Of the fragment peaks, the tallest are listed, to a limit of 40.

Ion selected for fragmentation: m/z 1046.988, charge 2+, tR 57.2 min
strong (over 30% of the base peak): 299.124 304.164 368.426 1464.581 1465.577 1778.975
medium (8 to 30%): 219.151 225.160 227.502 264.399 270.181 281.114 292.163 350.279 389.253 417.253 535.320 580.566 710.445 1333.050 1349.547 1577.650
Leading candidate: FVGLVIDEDNQDDLTDER
Confidence: 0.90
Competing matches: nothing close
PTMs: none
Calculated monoisotopic mass: 2091.9597 Da
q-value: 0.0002
Taxon: Helicobacter pylori
Observed mass: 2091.961 Da
Stretches of unproven order: F1-G3, E8-R18
Matched peaks: 1349.547: y11, 1464.581: y12, 1577.650: y13, 304.164: b3, 417.253: b4, 219.151: a2, 389.253: a4, 270.181: int VGL, 1465.577: y12 isotope

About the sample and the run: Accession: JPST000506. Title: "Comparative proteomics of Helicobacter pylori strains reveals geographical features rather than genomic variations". The sample: organism: Helicobacter pylori. The digestion used trypsin.